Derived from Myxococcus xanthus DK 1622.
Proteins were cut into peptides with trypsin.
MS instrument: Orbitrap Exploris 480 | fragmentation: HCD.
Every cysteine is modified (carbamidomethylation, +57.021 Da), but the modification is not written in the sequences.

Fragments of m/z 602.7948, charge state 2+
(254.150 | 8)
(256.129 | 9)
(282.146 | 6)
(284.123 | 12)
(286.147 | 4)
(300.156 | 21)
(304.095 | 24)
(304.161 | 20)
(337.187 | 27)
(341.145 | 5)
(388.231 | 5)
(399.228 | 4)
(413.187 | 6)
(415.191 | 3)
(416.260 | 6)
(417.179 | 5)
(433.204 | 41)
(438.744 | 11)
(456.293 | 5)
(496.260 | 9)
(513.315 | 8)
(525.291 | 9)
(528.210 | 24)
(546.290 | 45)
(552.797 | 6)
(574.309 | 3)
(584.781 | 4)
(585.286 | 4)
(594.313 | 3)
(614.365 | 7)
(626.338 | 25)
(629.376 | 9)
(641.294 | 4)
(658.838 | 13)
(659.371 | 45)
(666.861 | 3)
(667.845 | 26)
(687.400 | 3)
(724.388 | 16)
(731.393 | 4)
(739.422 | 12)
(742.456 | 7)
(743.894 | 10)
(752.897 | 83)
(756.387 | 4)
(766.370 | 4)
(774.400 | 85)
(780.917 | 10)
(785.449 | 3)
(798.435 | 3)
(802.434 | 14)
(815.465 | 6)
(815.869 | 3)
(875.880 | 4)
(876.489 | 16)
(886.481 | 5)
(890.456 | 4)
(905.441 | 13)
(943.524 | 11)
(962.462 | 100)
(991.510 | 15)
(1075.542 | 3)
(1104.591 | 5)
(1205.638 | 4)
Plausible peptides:
1. ELGMDLIEER [99%]
Molecular formula: C50H85N13O19S | Error: -4.6 ppm | Bonds covered: 8 of 9 | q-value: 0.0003 | Species: Myxococcus xanthus | Neutral mass: 1203.575 Da
Interpreted peaks:
y2 +ER: 304.16
y3 +E: 433.20
y4 +I: 546.29
y5 +L: 659.37
y6 +D: 774.40
y7 +M: 905.44
y8 +G: 962.46
y9 +L: 1075.54
b3 +ELG: 300.16
y3-H2O: 415.19
y6-H2O: 756.39
b3-H2O: 282.15
b4-H2O: 413.19
b5-H2O: 528.21
b6-H2O: 641.29
int(GMD): 304.10
int(LGMD): 417.18